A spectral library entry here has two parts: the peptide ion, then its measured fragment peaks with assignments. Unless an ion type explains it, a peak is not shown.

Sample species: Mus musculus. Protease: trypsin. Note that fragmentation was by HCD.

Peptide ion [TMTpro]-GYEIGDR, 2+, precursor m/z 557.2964
136.076	46	imm(Y)
157.108	19	y1-H2O
158.092	133	y1-NH3
175.119	999	y1
273.119	62	y2-NH3
286.140	20	internal IGD
290.146	18	y2
305.214	23	cleaved tag
330.141	152	y3-NH3
347.167	38	y3
362.235	46	b1
443.225	53	y4-NH3
460.251	349	y4
497.305	21	a2
525.300	88	b2
548.292	102	precursor-H2O++
589.294	23	y5
626.347	56	a3
654.342	521	b3
739.432	29	a4
752.357	39	y6
767.426	211	b4
824.446	68	b5
939.476	517	b6
Estimated probability: 0.99

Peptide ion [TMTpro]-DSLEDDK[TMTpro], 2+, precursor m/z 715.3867
305.214	240	cleaved tag
420.241	321	b1
451.320	999	y1
507.273	82	b2
566.347	312	y2
620.357	124	b3
681.373	176	y3
749.400	214	b4
810.416	134	y4
864.427	434	b5
923.500	55	y5
1010.532	350	y6
Estimated probability: 0.99

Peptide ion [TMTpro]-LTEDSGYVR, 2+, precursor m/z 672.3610
136.076	235	imm(Y)
158.092	59	y1-NH3
175.119	339	y1
257.161	99	y2-NH3
274.187	30	y2
305.214	46	cleaved tag
308.124	40	internal SGY
390.304	55	a1
418.299	140	b1
420.223	24	y3-NH3
494.272	37	y4
519.347	49	b2
563.295	23	y5-H2O
564.278	15	y5-NH3
581.304	999	y5
648.389	78	b3
663.355	122	precursor-H2O++
679.305	20	y6-NH3
696.331	134	y6
763.416	508	b4
825.373	46	y7
850.449	44	b5
889.457	27	b6-H2O
907.470	247	b6
926.421	218	y8
1042.538	70	a7
1070.533	237	b7
1169.598	110	b8
Estimated probability: 0.99

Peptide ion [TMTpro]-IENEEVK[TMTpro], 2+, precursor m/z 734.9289
305.214	377	cleaved tag
390.303	336	a1
418.298	832	b1
451.320	999	y1
547.341	431	b2
550.388	512	y2
633.386	46	a3
661.383	297	b3
661.421	50	y3-H2O
679.431	389	y3
725.923	387	precursor-H2O++
726.415	499	precursor-NH3++
762.430	101	a4
790.424	454	b4
808.474	253	y4
905.493	75	y5-NH3
919.469	997	b5
922.516	512	y5
990.543	130	a6
1018.537	934	b6
1033.546	146	y6-H2O
1051.558	888	y6
Estimated probability: 0.99

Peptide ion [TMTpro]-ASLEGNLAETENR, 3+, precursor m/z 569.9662
157.133	23	internal LA-CO
172.071	97	internal GN
175.119	93	y1
185.128	22	internal LA
201.087	24	internal AE
272.135	55	y2-NH3
283.103	51	internal EGN-H2O
289.162	138	y2
301.114	36	internal EGN
351.166	42	y6-H2O++
376.251	96	b1
418.204	55	y3
445.273	83	b2-H2O
463.284	233	b2
519.252	301	y4
548.372	36	a3
558.357	83	b3-H2O
576.367	388	b3
630.284	103	y5-H2O
648.294	569	y5
701.320	36	y6-H2O
702.304	30	y6-NH3
705.410	331	b4
719.331	999	y6
762.431	302	b5
832.414	138	y7
848.480	65	a6
858.462	41	b6-H2O
859.448	23	b6-NH3
876.474	689	b6
946.455	38	y8
986.453	51	y9-NH3
989.560	29	b7
1003.478	75	y9
Estimated probability: 0.99